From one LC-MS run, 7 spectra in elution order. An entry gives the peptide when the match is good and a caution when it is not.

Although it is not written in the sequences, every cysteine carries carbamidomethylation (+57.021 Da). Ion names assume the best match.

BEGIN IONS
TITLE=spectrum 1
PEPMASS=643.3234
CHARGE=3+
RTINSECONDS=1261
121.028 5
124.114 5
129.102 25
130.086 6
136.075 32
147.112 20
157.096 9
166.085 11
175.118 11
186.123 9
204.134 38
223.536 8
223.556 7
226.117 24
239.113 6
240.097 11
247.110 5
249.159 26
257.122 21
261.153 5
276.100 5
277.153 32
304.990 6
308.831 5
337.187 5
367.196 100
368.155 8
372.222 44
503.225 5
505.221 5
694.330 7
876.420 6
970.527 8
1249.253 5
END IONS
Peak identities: -
Peptide call: no peptide assigned

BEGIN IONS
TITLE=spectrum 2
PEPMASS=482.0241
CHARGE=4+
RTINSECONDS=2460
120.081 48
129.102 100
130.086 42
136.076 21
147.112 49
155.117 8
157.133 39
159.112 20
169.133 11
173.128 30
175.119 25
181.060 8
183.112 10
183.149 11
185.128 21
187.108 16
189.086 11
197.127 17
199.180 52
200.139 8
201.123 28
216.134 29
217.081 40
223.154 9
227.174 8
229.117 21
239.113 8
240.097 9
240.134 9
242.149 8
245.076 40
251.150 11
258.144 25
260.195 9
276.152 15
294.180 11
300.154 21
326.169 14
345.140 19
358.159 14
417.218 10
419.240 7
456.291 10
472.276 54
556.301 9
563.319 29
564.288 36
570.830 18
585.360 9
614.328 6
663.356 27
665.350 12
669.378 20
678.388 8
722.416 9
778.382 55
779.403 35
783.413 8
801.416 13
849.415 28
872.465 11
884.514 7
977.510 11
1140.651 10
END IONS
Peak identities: 129.102 y1-H2O; 130.086 y1-NH3; 147.112 y1; 240.134 b2-H2O; 258.144 b2; 260.195 y2; 472.276 y4; 663.356 b11^2; 669.378 y11-H2O^2; 678.388 y11^2
Peptide call: KEVVNIQTWINKPDIK (moderate)
Probably co-isolated: LADVFNQR (2+, m/z 481.75): 175.119 y1; 185.128 b2; 300.154 b3; 417.218 y3; 564.288 y4; 778.382 y6; 849.415 y7

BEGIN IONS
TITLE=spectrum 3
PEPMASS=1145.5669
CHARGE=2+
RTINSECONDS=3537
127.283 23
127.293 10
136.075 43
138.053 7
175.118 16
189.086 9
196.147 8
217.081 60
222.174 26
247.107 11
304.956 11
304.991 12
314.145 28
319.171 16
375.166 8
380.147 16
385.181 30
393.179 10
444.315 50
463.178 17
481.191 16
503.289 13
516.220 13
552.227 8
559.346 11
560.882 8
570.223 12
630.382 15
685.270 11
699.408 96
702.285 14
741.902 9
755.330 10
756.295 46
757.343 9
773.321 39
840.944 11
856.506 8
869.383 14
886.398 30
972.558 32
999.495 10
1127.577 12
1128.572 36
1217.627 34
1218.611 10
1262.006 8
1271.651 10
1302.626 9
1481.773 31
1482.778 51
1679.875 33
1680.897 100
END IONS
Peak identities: -
Peptide call: no confident match

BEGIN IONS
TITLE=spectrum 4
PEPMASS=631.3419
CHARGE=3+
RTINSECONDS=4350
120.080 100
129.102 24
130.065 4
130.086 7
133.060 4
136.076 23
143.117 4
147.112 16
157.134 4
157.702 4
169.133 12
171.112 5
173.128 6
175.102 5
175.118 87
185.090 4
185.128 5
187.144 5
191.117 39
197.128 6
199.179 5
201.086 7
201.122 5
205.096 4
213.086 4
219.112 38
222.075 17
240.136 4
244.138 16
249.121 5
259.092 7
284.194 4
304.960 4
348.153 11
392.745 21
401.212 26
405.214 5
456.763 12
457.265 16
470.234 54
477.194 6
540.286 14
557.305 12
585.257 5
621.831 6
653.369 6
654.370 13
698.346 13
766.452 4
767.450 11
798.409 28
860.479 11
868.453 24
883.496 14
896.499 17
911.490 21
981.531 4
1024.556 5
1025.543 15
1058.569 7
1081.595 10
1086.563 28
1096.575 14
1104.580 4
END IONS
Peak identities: -
Peptide call: unknown

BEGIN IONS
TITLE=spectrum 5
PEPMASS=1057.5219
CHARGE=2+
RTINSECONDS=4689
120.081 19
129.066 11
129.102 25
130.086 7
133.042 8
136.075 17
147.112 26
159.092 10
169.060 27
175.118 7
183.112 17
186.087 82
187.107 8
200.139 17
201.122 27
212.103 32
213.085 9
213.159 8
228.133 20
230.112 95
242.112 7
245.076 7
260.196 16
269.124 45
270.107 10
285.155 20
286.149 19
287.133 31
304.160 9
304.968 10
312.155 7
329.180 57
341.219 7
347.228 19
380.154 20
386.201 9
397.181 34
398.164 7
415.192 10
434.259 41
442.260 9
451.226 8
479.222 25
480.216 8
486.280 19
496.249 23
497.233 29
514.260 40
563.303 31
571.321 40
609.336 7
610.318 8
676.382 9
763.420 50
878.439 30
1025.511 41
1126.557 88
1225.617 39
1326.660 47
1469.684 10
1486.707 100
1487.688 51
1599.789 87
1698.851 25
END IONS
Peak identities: -
Peptide call: unidentified

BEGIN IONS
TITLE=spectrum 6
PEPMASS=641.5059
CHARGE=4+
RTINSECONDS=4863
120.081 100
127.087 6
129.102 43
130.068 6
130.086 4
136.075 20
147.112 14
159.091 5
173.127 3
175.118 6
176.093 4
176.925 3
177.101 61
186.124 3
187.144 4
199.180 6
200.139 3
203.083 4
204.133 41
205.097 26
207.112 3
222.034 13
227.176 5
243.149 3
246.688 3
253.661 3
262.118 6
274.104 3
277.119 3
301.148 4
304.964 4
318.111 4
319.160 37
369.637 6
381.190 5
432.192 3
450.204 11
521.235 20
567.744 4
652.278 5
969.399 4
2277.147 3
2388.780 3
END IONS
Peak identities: -
Peptide call: unidentified

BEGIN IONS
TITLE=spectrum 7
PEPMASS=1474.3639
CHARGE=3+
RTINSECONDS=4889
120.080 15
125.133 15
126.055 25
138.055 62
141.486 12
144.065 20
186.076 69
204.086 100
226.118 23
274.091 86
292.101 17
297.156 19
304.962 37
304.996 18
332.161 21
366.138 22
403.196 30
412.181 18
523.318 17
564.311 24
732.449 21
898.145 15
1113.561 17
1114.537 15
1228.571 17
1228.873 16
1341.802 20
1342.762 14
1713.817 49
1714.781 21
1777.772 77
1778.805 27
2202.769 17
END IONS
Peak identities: -
Peptide call: unassigned

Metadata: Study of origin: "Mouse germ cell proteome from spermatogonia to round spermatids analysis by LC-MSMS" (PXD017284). The sample under study is from Mus musculus. The sample: material: male germ cells; fraction: fraction 3. Enzyme: trypsin. Fragmentation: HCD; instrument: Q Exactive HF.